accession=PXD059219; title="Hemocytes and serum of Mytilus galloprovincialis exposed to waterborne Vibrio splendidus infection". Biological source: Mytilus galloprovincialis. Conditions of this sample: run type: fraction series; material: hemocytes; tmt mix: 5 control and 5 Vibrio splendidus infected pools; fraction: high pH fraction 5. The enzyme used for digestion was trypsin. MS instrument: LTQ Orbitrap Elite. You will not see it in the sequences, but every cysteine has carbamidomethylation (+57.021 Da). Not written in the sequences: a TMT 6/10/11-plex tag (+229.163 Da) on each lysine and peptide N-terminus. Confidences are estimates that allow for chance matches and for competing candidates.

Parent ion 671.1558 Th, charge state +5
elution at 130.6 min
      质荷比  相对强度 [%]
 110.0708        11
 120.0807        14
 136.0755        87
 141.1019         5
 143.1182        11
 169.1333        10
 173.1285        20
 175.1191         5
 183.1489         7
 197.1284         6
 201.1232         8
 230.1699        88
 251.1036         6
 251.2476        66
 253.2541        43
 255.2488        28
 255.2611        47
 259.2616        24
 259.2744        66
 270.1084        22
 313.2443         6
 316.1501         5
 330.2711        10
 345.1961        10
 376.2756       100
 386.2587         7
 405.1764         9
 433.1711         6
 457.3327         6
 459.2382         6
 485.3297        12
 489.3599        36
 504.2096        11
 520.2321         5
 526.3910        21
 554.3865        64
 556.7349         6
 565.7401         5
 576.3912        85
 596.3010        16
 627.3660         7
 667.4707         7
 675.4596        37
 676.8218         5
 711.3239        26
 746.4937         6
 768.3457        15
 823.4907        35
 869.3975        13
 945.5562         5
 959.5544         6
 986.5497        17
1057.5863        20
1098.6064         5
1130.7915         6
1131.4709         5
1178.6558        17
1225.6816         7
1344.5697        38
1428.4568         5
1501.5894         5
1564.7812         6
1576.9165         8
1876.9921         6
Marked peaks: 376.2756 -> y1 +K | 489.3599 -> y2 +I | 576.3912 -> y3 +S | 675.4596 -> y4 +V | 746.4937 -> y5 +A | 1178.6558 -> y9 | 345.1961 -> b1 +D | 459.2382 -> b2 +N | 596.3010 -> b3 +H | 711.3239 -> b4 +D | 768.3457 -> b5 +G | 869.3975 -> b6 +T | 565.7401 -> b8(2+) +CT | 1344.5697 -> b10 +VD | 556.7349 -> b8-H2O(2+) | 270.1084 -> int. PGD | 316.1501 -> int. TVD | 433.1711 -> int. PGDY | 504.2096 -> int. PGDYA | 554.3865 -> int. PVK | 627.3660 -> int. KPGD | 667.4707 -> int. LPVK | 823.4907 -> int. PVKPGD | 110.0708 -> H immonium | 136.0755 -> Y immonium | 230.1699 -> tag ion
Ranked matches:
#1 DNHDGTCTVDYLPVKPGDYAVSIK (99%)
Mods: only the fixed ones
Elemental formula: C140[13C]12H238N33[15N]3O46S
Precursor error: +0.0 ppm
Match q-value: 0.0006
Protein: Calponin-homology (CH) domain-containing protein (MGAL_10B092334B, A0A8B6CEG0)
Protein positions: 1535-1558
Protein's organism: Mytilus galloprovincialis
Measured neutral mass: 3350.743 Da
Order taken from the database: C7-T8, V9-D10, Y11-K15, P16-Y19